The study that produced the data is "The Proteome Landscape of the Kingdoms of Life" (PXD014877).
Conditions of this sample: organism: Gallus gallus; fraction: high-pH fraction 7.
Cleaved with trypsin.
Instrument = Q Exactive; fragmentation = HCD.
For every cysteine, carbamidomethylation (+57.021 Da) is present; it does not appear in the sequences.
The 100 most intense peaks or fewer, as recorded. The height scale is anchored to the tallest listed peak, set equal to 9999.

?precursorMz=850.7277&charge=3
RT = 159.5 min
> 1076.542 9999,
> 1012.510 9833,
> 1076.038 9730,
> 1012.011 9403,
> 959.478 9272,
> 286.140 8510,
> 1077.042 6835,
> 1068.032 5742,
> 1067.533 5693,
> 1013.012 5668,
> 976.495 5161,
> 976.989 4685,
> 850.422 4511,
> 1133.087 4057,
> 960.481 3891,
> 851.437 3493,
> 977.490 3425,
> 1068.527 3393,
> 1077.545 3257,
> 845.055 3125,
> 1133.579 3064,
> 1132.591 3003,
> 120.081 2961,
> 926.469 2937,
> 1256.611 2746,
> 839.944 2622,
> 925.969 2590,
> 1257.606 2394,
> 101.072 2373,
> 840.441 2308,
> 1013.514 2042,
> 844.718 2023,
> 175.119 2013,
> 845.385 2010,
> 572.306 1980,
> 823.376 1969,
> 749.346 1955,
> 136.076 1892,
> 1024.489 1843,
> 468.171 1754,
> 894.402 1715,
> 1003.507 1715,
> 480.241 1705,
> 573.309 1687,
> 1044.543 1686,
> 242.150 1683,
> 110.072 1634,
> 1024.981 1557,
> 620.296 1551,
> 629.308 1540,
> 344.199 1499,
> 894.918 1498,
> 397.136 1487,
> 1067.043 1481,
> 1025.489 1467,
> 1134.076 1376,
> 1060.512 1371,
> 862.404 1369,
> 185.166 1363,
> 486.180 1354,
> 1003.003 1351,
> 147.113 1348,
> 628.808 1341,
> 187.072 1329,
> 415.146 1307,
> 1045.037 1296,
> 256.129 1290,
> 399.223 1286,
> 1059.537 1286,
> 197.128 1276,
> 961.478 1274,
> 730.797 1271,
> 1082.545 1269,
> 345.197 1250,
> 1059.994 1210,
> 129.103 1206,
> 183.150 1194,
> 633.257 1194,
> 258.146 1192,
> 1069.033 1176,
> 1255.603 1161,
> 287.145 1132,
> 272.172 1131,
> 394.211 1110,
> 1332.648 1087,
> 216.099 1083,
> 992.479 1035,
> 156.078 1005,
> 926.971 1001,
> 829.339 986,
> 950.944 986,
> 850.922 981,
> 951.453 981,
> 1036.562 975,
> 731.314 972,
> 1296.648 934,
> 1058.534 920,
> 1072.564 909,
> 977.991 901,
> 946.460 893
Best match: QSDTAFIAAHCEM(ox)IPIEWVCR (99%)
Precursor mass error: +4.4 ppm
Share of listed intensity explained: 22%
Bond coverage: 11 of 20
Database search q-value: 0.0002
Residues the ladder does not order: Q1-S2, D3-T4, H10-M13, P15-I16, W18-C20
Marked peaks:
m/z 959.478: y7
m/z 960.481: y7 iso1
m/z 845.055: precursor-H2O+++ iso1
m/z 120.081: F immonium
m/z 101.072: a1
m/z 844.718: precursor-H2O+++
m/z 175.119: y1
m/z 845.385: precursor-H2O+++ iso2
m/z 823.376: y12++
m/z 749.346: y5
m/z 1024.489: y16++
m/z 894.402: y14++
m/z 480.241: y7++
m/z 110.072: H immonium
m/z 620.296: y4
m/z 862.404: y14-CH4SO++
m/z 486.180: b5-NH3
m/z 415.146: b4-NH3
m/z 961.478: y7 iso2
m/z 730.797: b13-H2O++
m/z 1059.994: y17++
m/z 633.257: b6-NH3
m/z 216.099: b2
m/z 992.479: y16-CH4SO++
m/z 950.944: y15++
m/z 951.453: y15++ iso1
m/z 1072.564: y8